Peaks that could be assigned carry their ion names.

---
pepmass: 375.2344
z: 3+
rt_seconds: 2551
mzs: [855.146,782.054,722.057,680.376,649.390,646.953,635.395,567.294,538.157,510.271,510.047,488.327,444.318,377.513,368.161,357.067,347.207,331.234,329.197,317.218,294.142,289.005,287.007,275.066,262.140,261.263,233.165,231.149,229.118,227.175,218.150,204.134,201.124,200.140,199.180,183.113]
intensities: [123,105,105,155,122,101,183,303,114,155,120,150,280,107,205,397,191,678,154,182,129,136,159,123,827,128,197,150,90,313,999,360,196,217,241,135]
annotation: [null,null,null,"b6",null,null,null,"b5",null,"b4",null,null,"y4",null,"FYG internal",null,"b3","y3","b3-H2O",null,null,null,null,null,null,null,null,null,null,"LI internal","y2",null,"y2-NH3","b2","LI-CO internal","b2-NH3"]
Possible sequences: {"KAFYGLILAK": "very strong, 99%"}
Formula: C56H90N12O12
Calculated monoisotopic mass: 1122.6801 Da
Error: +1.1 ppm
Matched intensity: 51%
Bond coverage: 7 of 9
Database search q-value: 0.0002
Precursor neutral mass: 1122.681 Da
Residues the ladder does not order: K1-A2, A9-K10

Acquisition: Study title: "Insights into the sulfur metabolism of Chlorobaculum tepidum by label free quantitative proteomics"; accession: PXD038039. Sample species: Chlorobaculum tepidum TLS. Sample conditions: material: extracellular sulfur globules; time: 20 hours post incubation. Protein cleavage by trypsin. For these spectra the fragmentation method was HCD.